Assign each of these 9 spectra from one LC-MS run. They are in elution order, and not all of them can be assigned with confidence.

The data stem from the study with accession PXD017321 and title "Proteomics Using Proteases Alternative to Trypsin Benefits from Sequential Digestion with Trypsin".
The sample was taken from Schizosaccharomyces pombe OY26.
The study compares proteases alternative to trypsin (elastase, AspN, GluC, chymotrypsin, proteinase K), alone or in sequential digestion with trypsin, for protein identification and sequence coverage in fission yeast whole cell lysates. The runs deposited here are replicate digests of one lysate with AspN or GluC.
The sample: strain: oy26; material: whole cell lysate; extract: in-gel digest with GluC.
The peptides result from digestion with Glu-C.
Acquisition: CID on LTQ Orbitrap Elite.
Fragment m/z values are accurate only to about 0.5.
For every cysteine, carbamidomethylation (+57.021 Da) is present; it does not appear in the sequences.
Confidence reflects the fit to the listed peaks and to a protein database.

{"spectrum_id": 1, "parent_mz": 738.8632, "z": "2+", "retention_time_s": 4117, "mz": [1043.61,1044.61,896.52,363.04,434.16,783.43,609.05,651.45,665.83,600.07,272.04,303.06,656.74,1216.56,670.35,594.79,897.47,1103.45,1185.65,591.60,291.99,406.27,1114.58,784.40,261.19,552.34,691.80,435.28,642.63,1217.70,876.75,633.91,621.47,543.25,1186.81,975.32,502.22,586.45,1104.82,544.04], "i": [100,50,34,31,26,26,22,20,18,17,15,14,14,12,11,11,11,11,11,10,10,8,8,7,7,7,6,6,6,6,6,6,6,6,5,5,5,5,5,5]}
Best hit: MCAAPGSKTAQLLE (0.50); MCAAPGSKTAQLIE (0.50)
Leucine and isoleucine cannot be told apart here.
Peak assignments (first sequence):
261.19,y2
291.99,b2
363.04,b3
406.27,a4
434.16,b4
435.28,b4 13C
502.22,y4
552.34,b11(2+)
609.05,b12(2+)
975.32,b10
1043.61,y10
1044.61,y10 13C
1103.45,b11
1114.58,y11
1185.65,y12
1186.81,y12 13C
1216.56,b12
1217.70,b12 13C

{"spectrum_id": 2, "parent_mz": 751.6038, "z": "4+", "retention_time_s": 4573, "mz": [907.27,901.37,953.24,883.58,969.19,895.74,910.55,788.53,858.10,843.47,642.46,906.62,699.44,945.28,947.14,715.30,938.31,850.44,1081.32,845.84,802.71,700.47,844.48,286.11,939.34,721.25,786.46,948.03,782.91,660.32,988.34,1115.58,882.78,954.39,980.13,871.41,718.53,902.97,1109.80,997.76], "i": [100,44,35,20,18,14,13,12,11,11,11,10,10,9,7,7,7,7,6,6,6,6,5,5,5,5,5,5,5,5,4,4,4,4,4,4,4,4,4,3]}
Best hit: VWAVNN(+0.98)GHMTPSGHNWVSGQGSGPRIQE (0.70); VWAVN(+0.98)NGHMTPSGHNWVSGQGSGPRIQE (0.15); VWAVNNGHMTPSGHN(+0.98)WVSGQGSGPRIQE (0.10)
Positional isomers that this scan does not fully resolve.
Peak assignments (first sequence):
286.11,b2
642.46,y5
699.44,y6
700.47,y6 13C
786.46,y7
802.71,b15(2+)
843.47,y8
844.48,y8 13C
895.74,b16(2+)
910.55,b26(3+)
945.28,b17(2+)
947.14,y18(2+)
953.24,b27(3+)
969.19,y27(3+)
997.76,y19(2+)
1081.32,b20(2+)
1109.80,b21(2+)
1115.58,y11

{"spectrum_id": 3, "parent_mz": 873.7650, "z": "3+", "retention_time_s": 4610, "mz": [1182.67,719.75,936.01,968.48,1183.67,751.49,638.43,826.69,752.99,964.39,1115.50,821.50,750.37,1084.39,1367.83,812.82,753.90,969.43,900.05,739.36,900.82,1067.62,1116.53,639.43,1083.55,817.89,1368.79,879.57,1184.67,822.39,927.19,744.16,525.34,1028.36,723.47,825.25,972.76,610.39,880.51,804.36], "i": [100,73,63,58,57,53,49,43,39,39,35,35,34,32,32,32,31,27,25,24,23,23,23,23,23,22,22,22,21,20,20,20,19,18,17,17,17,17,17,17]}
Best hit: ARSPIILQTSN(+0.98)GGAHFFAGKESSNE (0.95)
Calculated mass: 2618.2725 Da | Precursor mass error: +0.3 ppm | Cleavages seen: 13 of 24
Peak assignments:
525.34,b5
610.39,a6
638.43,b6
639.43,b6 13C
719.75,y14(2+)
723.47,a7
744.16,b15-18(2+)
750.37,y7
751.49,b7
752.99,b15(2+)
804.36,y8-17
821.50,y8
822.39,y8 13C
826.69,b16(2+)
879.57,b8
900.05,b17(2+)
964.39,b19(2+)
968.48,y9
969.43,y9 13C
1028.36,b20(2+)
1067.62,b10
1083.55,b21-18(2+)
1115.50,y10
1116.53,y10 13C
1182.67,b11
1183.67,b11 13C
1367.83,b14
1368.79,b14 13C

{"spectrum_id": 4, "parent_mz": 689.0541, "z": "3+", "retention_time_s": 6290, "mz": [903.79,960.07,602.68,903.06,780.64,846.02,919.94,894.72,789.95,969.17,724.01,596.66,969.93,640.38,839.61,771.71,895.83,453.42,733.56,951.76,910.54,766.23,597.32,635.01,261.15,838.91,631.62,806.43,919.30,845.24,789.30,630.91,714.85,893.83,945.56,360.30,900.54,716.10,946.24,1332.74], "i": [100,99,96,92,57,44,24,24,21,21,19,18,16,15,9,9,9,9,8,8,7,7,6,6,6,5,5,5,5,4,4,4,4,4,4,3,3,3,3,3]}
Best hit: KVLIAAHGN(+0.98)SLRALIMDLE (0.75)
Peak assignments:
261.15,y2
453.42,b9(2+)
596.66,b6 or b17-18(3+)
602.68,b17(3+)
631.62,b12(2+)
640.38,b18(3+)
806.43,y15(2+)
903.06,b17(2+)
910.54,y17-18(2+)
919.94,y17(2+)
969.17,y18(2+)

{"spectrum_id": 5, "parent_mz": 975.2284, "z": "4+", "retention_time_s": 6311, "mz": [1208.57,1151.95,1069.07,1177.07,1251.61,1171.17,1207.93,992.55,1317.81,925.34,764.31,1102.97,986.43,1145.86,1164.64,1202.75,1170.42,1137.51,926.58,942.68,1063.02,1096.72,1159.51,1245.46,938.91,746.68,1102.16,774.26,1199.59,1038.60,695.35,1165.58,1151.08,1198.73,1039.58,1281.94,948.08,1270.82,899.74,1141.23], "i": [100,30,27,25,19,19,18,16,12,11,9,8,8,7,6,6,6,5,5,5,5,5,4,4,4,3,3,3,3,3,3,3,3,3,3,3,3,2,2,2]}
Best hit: EKFNPSEKVISNASCTTNCLAPLAKVIN(+0.98)DTFGIEE (0.45); EKFNPSEKVISN(+0.98)ASCTTNCLAPLAKVINDTFGIEE (0.15); EKFN(+0.98)PSEKVISNASCTTNCLAPLAKVINDTFGIEE (0.10); EKFNPSEKVISNASCTTN(+0.98)CLAPLAKVINDTFGIEE (0.10)
Positional isomers that this scan does not fully resolve.
Peak assignments (first sequence):
695.35,y6
925.34,y8
1038.60,y9
1039.58,y9 13C
1137.51,y10
1141.23,b20(2+)

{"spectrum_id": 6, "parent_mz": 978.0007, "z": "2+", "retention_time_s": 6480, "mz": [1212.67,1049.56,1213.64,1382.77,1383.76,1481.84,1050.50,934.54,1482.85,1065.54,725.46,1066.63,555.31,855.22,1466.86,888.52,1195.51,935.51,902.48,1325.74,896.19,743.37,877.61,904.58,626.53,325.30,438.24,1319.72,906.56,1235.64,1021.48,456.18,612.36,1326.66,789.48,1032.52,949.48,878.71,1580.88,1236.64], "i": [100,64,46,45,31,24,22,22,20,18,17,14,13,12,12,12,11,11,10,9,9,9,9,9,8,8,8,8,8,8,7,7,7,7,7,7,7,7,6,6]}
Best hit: MVGSVVGIYN(+0.98)GKLFNQVE (0.98)
Calculated mass: 1953.9870 Da | Precursor mass error: -0.1 ppm | Cleavages seen: 11 of 17
Peak assignments:
456.18,b5-18
555.31,b6-18
612.36,b7-18
725.46,b8-18
743.37,b8
855.22,b16(2+)
877.61,y7
888.52,b9-18
904.58,b17(2+)
906.56,b9
934.54,y8
935.51,y8 13C
1021.48,b10
1032.52,y9-17
1049.56,y9
1050.50,y9 13C
1212.67,y10
1213.64,y10 13C
1319.72,b13
1325.74,y11
1326.66,y11 13C
1382.77,y12
1383.76,y12 13C
1466.86,b14
1481.84,y13
1482.85,y13 13C

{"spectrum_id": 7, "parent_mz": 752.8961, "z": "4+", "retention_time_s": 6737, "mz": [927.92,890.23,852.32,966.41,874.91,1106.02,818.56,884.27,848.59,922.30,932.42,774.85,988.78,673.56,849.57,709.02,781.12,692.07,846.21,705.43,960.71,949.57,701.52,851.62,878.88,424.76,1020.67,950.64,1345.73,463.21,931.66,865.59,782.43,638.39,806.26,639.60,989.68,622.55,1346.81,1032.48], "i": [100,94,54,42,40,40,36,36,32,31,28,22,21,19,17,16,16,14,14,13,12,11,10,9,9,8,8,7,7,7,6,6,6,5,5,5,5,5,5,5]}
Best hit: IDLNTLEPHLN(+0.98)GPFTPDLATPISKFKE (0.60)
Peak assignments:
424.76,y7(2+)
638.39,y5
673.56,y12(2+)
705.43,y19(3+)
818.56,y22(3+)
846.21,y15(2+)
848.59,y7
849.57,y7 13C
865.59,y16-18(2+)
874.91,y16(2+)
890.23,y24(3+)
927.92,y25(3+)
931.66,y8-18
932.42,y17(2+) or y8-17
949.57,y8
950.64,y8 13C
988.78,y18(2+)
1020.67,y9
1106.02,y20(2+)
1345.73,y12
1346.81,y12 13C

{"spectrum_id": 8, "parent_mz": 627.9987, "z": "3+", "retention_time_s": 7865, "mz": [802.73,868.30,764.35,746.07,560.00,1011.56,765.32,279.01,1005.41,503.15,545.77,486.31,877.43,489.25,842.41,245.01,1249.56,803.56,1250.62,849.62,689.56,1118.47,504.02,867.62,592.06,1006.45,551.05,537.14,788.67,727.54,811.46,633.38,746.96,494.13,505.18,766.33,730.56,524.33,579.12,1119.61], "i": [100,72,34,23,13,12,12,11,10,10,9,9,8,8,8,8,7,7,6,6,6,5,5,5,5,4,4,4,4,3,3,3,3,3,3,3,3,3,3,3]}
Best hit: LAGRDLTDYLMKILME (0.99)
Calculated mass: 1880.9740 Da | Precursor mass error: +0.1 ppm | Cleavages seen: 9 of 15
Peak assignments:
279.01,y2
503.15,b9(2+)
560.00,b10(2+)
633.38,y5
689.56,b12(2+)
746.07,b13(2+)
764.35,y6
765.32,y6 13C
802.73,b14(2+)
842.41,b8
849.62,y14(2+)
868.30,b15(2+)
877.43,y7
1005.41,b9
1006.45,b9 13C
1118.47,b10
1119.61,b10 13C
1249.56,b11
1250.62,b11 13C

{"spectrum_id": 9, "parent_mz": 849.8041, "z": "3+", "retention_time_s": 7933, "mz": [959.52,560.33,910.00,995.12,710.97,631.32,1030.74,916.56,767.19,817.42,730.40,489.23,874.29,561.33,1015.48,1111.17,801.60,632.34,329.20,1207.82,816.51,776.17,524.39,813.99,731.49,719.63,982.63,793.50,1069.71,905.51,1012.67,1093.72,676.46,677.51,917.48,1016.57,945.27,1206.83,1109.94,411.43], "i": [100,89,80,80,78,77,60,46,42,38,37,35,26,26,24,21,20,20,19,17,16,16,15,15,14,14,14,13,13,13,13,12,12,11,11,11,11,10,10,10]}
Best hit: IIALLTDQNPLQVLVDAVAACGPR (0.90)
Calculated mass: 2546.3890 Da | Precursor mass error: +0.6 ppm | Cleavages seen: 11 of 23
Peak assignments:
329.20,y3
411.43,b4
489.23,y4
524.39,b5
560.33,y5
561.33,y5 13C
631.32,y6
632.34,y6 13C
730.40,y7
731.49,y7 13C
767.19,b14(2+)
816.51,b15(2+)
874.29,b16(2+)
910.00,b17(2+)
916.56,y9
917.48,y9 13C
959.52,b18(2+)
982.63,b9
1012.67,y19(2+)
1015.48,y10
1016.57,y10 13C